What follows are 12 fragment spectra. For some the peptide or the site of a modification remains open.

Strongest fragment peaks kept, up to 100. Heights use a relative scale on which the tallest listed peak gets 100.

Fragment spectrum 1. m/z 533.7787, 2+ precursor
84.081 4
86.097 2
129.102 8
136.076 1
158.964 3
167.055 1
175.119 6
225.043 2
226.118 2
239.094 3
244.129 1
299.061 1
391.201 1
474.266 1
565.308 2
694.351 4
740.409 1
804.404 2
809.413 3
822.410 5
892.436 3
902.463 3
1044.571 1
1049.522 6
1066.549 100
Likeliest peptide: KEIAEAVER with a sodium ion in place of a proton (+21.982 Da); the site is not settled
How sure: possible, 40%
Close rivals: other [possible, 60%]
Peak assignments: precursor = 1066.549 | y1 = 175.119 | imm(K-NH3) = 84.081 | b8 = 892.436 | y7 = 809.413 | imm(L/I) = 86.097 | y4 = 474.266

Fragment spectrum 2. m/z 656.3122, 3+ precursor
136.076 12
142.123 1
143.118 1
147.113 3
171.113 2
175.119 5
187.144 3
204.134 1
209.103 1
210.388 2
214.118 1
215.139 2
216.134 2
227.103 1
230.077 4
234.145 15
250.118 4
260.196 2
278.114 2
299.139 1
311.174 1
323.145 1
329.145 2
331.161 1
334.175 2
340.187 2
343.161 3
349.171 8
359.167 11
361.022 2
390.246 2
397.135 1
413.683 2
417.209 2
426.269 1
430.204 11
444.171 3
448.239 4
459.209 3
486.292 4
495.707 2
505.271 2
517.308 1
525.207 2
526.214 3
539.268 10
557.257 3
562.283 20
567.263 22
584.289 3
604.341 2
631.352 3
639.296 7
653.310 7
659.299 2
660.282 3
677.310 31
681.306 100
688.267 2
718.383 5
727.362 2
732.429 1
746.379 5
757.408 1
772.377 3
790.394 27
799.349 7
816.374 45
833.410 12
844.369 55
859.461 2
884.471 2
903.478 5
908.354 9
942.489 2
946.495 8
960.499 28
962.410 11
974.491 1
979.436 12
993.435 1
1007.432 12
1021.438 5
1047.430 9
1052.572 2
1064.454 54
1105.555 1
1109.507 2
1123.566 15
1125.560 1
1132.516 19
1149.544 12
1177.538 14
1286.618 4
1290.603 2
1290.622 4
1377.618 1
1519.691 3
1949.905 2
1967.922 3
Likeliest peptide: RSDAHNYYGILN(deam)NVDSK
How sure: probable, 95%
Peak assignments: b6 = 681.306 | b7 = 844.369 | b9 = 1064.454 | a7 = 816.374 | y6 = 677.310 | y9 = 960.499 | y7 = 790.394 | b5 = 567.263 | y5 = 562.283 | y10 = 1123.566 | y2 = 234.145 | b10 = 1177.538 | a8 = 979.436 | a10 = 1149.544 | b8 = 1007.432 | imm(Y) = 136.076 | b3 = 359.167 | b4 = 430.204 | a5 = 539.268 | b9-NH3 = 1047.430 | y3 = 349.171 | a6 = 653.310 | y8 = 903.478 | internal-N(deam)N = 230.077 | b11 = 1290.622 | y4 = 448.239 | y11 = 1286.618 | internal-NY-CO = 250.118 | y1 = 147.113 | internal-N(deam)NVD = 444.171 | y7-H2O = 772.377 | y6-NH3 = 660.282 | internal-LN(deam)N = 343.161 | b13 = 1519.691 | internal-GI = 171.113 | internal-N(deam)NV = 329.145 | y2-H2O = 216.134 | y6-H2O = 659.299 | internal-YGI = 334.175 | y9-H2O = 942.489 | b7-H2O 2+ = 413.683 | b8-NH3 2+ = 495.707 | internal-NY = 278.114 | internal-AH = 209.103 | y3-H2O = 331.161 | internal-AHN = 323.145 | y10-H2O = 1105.555 | internal-GI-CO = 143.118 | internal-NV = 214.118

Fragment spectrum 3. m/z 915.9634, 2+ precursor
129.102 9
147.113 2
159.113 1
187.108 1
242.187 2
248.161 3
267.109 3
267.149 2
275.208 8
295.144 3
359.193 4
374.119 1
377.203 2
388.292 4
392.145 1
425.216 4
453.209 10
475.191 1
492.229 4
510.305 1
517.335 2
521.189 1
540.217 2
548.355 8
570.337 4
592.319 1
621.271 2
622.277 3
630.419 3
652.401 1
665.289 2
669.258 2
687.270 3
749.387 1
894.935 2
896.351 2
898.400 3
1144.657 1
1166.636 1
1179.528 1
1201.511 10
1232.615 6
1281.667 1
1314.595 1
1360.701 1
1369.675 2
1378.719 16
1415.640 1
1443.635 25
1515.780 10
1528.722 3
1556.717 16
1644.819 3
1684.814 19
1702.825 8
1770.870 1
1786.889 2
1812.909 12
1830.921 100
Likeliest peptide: SVEHPDQITGDIEIKK, carrying a sodium ion in place of a proton (+21.982 Da) at an undetermined site
How sure: probable, 90%
Peak assignments: precursor = 1830.921 | b13 = 1443.635 | b15 = 1684.814 | y12 = 1378.719 | b14 = 1556.717 | b4 = 453.209 | b11 = 1201.511 | y13 = 1515.780 | y1-H2O = 129.102 | y2 = 275.208 | a4 = 425.216 | y3 = 388.292 | y5 = 630.419 | a14 = 1528.722 | y14 = 1644.819 | y1 = 147.113 | y4 = 517.335 | b6 = 665.289 | a13 = 1415.640 | y10 = 1166.636 | y13-H2O 2+ = 749.387 | b12 = 1314.595 | y12-H2O = 1360.701 | y11 = 1281.667 | b2 = 187.108 | a2 = 159.113

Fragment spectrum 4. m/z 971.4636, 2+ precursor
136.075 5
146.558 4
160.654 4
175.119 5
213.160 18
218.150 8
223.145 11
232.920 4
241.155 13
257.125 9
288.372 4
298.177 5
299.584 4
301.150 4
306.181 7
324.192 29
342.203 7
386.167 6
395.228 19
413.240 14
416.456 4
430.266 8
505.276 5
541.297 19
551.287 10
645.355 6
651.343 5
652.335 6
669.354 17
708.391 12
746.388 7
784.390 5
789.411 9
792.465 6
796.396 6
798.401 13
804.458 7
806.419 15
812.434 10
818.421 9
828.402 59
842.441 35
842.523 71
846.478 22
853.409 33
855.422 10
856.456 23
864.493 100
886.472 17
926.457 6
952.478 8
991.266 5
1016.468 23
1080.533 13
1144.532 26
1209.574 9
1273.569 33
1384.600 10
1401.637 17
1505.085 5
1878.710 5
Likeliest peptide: (+26)-LTTAQQEGAYGSGTSM(ox)VAK
How sure: probable, 90%
Peak assignments: y13 = 1273.569 | y9 = 853.409 | b3-H2O = 324.192 | y12 = 1144.532 | y10 = 1016.468 | b5 = 541.297 | b4-H2O = 395.228 | a2 = 213.160 | b6 = 669.354 | y14 = 1401.637 | b4 = 413.240 | b2 = 241.155 | y12-CH4SO = 1080.533 | b7 = 798.401 | b2-H2O = 223.145 | b8 = 855.422 | y14-NH3 = 1384.600 | y5 = 551.287 | y9-CH4SO = 789.411 | internal-QQ = 257.125 | y13-CH4SO = 1209.574 | y10-CH4SO = 952.478 | y2 = 218.150 | b3 = 342.203 | y7-CH4SO = 645.355 | y8 = 796.396 | y6 = 652.335 | b9 = 926.457 | internal-QQE = 386.167 | b6-H2O = 651.343 | imm(Y) = 136.075 | internal-TAQ = 301.150

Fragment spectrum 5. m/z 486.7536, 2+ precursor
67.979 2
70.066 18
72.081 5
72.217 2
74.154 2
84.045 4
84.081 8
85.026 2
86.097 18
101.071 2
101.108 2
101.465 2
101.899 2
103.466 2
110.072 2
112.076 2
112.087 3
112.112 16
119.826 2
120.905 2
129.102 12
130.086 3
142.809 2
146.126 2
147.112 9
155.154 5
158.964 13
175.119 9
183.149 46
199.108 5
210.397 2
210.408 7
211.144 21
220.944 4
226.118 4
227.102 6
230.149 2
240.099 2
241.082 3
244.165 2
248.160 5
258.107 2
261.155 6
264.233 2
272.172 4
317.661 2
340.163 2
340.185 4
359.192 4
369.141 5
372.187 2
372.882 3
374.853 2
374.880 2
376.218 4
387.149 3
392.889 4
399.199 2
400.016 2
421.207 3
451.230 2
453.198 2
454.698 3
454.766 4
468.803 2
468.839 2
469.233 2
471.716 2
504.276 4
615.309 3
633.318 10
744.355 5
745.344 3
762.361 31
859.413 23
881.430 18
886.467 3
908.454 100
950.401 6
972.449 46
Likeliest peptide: (+26)-LAEEQQTK
How sure: unlikely, 30%
Close rivals: other [likely, 70%]
Peak assignments: a2 = 183.149 | y6 = 762.361 | b2 = 211.144 | imm(L/I) = 86.097 | a1 = 112.112 | y1-H2O = 129.102 | y5 = 633.318 | y1 = 147.112 | imm(K-NH3) = 84.081 | y2 = 248.160 | y6-H2O = 744.355 | internal-EEQ-H2O = 369.141 | imm(E-H2O) = 84.045 | b3 = 340.185 | y3-NH3 = 359.192 | y3 = 376.218 | y4 = 504.276 | y1-NH3 = 130.086 | y5-H2O = 615.309 | internal-EEQ = 387.149 | y2-H2O = 230.149 | imm(Q) = 101.071 | imm(K) = 101.108

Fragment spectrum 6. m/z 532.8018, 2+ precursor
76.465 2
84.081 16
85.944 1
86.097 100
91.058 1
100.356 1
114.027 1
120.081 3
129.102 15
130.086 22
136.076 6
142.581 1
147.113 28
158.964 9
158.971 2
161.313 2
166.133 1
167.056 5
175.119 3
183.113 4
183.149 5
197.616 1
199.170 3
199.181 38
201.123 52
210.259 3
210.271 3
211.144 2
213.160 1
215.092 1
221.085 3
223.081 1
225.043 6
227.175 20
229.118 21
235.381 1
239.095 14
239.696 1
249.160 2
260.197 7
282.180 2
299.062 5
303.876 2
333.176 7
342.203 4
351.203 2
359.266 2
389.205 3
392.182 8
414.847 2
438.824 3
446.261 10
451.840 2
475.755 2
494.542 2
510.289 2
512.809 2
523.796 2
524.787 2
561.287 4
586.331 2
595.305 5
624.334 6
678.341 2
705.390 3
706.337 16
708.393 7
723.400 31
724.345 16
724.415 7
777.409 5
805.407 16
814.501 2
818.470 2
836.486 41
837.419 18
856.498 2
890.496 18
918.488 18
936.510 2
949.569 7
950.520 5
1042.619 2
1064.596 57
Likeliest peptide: DLIVNEVLK and a sodium ion in place of a proton (+21.982 Da), position not fixed by the fragments
How sure: probable, 90%
Peak assignments: imm(L/I) = 86.097 | precursor = 1064.596 | a2 = 201.123 | y7 = 836.486 | internal-LI-CO = 199.181 | y6 = 723.400 | y1 = 147.113 | y1-NH3 = 130.086 | b2 = 229.118 | internal-LI = 227.175 | a8 = 890.496 | b8 = 918.488 | b7 = 805.407 | imm(K-NH3) = 84.081 | b6 = 706.337 | y1-H2O = 129.102 | y2 = 260.197 | y8 = 949.569 | y5 = 624.334 | a7 = 777.409 | b3 = 342.203 | y6-H2O = 705.390 | y3 = 359.266 | precursor-H2O 2+ = 523.796 | y7-H2O = 818.470 | a6 = 678.341 | y4 = 510.289 | internal-IV = 213.160

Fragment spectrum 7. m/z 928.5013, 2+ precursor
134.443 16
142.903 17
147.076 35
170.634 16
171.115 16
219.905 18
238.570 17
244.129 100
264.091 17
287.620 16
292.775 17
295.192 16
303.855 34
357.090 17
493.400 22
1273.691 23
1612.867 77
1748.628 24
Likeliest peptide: YPRPTLPAYLTPIEPQ
How sure: possible, 60%
Close rivals: other [possible, 40%]
Peak assignments: y2 = 244.129 | b14 = 1612.867 | y1 = 147.076 | b11 = 1273.691

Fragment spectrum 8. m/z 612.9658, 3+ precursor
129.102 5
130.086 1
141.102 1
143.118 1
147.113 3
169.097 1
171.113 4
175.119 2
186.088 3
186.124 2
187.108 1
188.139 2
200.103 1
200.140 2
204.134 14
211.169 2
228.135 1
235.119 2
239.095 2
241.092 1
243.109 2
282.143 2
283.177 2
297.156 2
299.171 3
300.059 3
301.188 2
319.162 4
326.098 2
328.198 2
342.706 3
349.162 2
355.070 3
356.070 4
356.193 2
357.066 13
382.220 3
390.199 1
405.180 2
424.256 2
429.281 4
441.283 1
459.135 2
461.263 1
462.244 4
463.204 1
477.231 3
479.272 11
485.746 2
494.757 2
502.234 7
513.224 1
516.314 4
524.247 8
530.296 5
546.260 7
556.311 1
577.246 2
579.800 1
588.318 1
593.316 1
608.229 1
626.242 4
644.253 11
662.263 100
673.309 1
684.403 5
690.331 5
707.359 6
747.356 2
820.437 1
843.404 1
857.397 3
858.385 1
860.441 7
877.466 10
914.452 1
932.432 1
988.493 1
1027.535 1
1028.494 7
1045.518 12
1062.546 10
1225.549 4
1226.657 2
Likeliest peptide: GQGLNNPHNLWESADGK
How sure: probable, 90%
Peak assignments: y2 = 204.134 | b10 = 1045.518 | b10-NH3 = 1028.494 | y1-H2O = 129.102 | y3 = 319.162 | b2 = 186.088 | y5 = 477.231 | y1 = 147.113 | b3 = 243.109 | y2-H2O = 186.124 | a4 = 328.198 | b4 = 356.193 | b9 = 932.432 | y1-NH3 = 130.086 | y4 = 390.199 | y2-NH3 = 187.108

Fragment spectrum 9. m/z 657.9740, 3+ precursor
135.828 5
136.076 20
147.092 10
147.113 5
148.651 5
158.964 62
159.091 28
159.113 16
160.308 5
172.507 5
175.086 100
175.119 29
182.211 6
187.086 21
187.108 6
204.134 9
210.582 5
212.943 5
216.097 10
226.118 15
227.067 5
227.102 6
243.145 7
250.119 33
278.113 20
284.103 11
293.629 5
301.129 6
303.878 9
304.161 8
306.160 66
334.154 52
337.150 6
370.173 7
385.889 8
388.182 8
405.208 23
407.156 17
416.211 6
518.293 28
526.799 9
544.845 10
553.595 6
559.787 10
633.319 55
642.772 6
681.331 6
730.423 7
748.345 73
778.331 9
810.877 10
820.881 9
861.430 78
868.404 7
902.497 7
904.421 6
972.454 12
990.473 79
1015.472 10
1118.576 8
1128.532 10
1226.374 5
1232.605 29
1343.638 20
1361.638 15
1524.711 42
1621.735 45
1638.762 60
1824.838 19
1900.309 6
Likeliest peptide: FWNYENKELDDLTER
How sure: confident, 99%
Peak assignments: y8 = 990.473 | y7 = 861.430 | y6 = 748.345 | a2 = 306.160 | y13 = 1638.762 | y5 = 633.319 | b2 = 334.154 | y13-NH3 = 1621.735 | y12 = 1524.711 | internal-NY-CO = 250.119 | y10 = 1232.605 | y1 = 175.119 | imm(W) = 159.091 | y4 = 518.293 | y3 = 405.208 | imm(Y) = 136.076 | y11-H2O = 1343.638 | internal-NY = 278.113 | y14 = 1824.838 | internal-NYE = 407.156 | y8-H2O = 972.454 | y9 2+ = 559.787 | y13-H2O 2+ = 810.877 | y9 = 1118.576 | y3-NH3 = 388.182 | y2 = 304.161 | internal-NK = 243.145 | internal-WN = 301.129 | y11 2+ = 681.331

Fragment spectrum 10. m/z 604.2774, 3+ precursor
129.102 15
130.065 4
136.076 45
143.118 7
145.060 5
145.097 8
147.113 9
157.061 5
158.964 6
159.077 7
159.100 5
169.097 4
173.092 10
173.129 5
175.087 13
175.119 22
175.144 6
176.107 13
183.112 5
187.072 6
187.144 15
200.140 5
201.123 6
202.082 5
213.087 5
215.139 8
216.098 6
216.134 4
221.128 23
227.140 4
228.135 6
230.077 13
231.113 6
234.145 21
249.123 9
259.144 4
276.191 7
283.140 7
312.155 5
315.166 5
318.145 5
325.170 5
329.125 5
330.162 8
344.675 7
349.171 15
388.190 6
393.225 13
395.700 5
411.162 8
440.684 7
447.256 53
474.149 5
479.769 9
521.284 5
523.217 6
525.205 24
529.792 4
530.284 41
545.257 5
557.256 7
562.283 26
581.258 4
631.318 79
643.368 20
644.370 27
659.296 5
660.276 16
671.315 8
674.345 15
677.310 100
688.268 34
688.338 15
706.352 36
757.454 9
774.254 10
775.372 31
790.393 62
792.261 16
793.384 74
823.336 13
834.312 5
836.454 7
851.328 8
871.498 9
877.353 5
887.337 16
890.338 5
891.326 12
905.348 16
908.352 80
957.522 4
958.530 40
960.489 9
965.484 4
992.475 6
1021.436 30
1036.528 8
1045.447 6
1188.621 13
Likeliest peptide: SDAHNYYGILN(deam)NVDSK
How sure: probable, 95%
Peak assignments: y6 = 677.310 | b8 = 908.352 | y7 = 790.393 | imm(Y) = 136.076 | b6 = 688.268 | b9 = 1021.436 | y5 = 562.283 | b5 = 525.205 | y2 = 234.145 | a6 = 660.276 | y3 = 349.171 | y1-H2O = 129.102 | a7 = 823.336 | y3 2+ = 175.087 | b8-NH3 = 891.326 | y1 = 147.113 | b7 = 851.328 | b4 = 411.162 | y6-H2O = 659.296 | b7-NH3 = 834.312 | y7 2+ = 395.700 | b8-H2O = 890.338 | y5-NH3 = 545.257 | y2-H2O = 216.134

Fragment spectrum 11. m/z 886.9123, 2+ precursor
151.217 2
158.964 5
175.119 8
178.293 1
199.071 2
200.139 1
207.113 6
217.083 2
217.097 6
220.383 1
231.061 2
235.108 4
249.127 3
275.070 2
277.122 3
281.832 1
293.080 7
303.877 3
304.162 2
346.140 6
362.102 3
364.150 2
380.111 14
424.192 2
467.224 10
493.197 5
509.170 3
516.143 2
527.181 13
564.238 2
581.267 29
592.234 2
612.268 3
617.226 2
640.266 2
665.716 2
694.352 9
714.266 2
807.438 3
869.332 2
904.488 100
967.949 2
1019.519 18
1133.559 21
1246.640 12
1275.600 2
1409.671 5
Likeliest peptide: FSEM(diox)LNDPLINYER
How sure: probable, 90%
Peak assignments: y7 = 904.488 | y4 = 581.267 | y9 = 1133.559 | y8 = 1019.519 | internal-SEM(diox) = 380.111 | b4 = 527.181 | y10 = 1246.640 | y3 = 467.224 | y5 = 694.352 | y1 = 175.119 | internal-EM(diox) = 293.080 | b3-H2O = 346.140 | b2-H2O = 217.097 | a2 = 207.113 | y11 = 1409.671 | internal-SEM(diox)L = 493.197 | b2 = 235.108 | internal-M(diox)L-CO = 249.127 | b4-H2O = 509.170 | y6 = 807.438 | a5 = 612.268 | internal-M(diox)L = 277.122 | internal-SEM(diox)-H2O = 362.102 | b3 = 364.150 | y2 = 304.162 | internal-SE = 217.083 | internal-EM(diox)-H2O = 275.070 | b7 = 869.332 | internal-SE-H2O = 199.071 | y4-NH3 = 564.238 | b5 = 640.266

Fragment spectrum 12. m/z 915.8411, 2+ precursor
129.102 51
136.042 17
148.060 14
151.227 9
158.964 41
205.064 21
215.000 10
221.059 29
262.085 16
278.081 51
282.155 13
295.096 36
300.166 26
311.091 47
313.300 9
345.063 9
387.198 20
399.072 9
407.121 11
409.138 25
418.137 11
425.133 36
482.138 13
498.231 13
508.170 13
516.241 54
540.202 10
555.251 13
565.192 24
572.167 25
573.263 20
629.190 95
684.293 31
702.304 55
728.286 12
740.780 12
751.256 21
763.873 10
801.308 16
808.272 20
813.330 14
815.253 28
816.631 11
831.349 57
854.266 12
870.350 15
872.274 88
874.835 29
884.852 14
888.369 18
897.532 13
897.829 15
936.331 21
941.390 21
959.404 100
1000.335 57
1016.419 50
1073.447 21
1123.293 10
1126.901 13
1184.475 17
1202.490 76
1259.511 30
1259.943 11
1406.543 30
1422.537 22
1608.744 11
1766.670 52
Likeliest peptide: GGKGSEGEEGAGGEGM(ox)GGM(diox)E
How sure: probable, 90%
Peak assignments: b11 = 959.404 | y6 = 629.190 | y9 = 872.274 | b14 = 1202.490 | y11 = 1000.335 | b9 = 831.349 | b8 = 702.304 | b6 = 516.241 | internal-GGM(diox) = 278.081 | b12 = 1016.419 | y2 = 311.091 | y4 = 425.133 | b8-H2O = 684.293 | b16 = 1406.543 | b15 = 1259.511 | internal-GM(diox) = 221.059 | y8 = 815.253 | b4 = 300.166 | y5 = 572.167 | y6-CH4SO = 565.192 | b13 = 1073.447 | internal-GM(ox) = 205.064 | y8-CH4SO = 751.256 | b11-H2O = 941.390 | y11-CH4SO = 936.331 | y9-CH4SO = 808.272 | b5 = 387.198 | b7 = 573.263 | b10 = 888.369 | b14-H2O = 1184.475 | internal-GM(ox)G = 262.085 | b10-H2O = 870.350 | y1 = 148.060 | b9-H2O = 813.330 | b6-H2O = 498.231 | y5-CH4SO = 508.170 | b7-H2O = 555.251 | b4-H2O = 282.155 | y9-H2O = 854.266 | y4-H2O = 407.121

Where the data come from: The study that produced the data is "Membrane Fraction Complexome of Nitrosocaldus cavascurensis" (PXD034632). The sample under study is from Candidatus Nitrosocaldus cavascurensis. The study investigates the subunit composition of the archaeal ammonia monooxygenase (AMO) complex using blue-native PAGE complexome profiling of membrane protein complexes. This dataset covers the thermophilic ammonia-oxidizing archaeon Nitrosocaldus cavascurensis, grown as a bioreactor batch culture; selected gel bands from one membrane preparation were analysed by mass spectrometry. The protein sample was treated with trypsin for digestion. Data acquired on Q Exactive HF. Processing: isotope clusters collapsed and converted to charge 1; other peaks left as measured.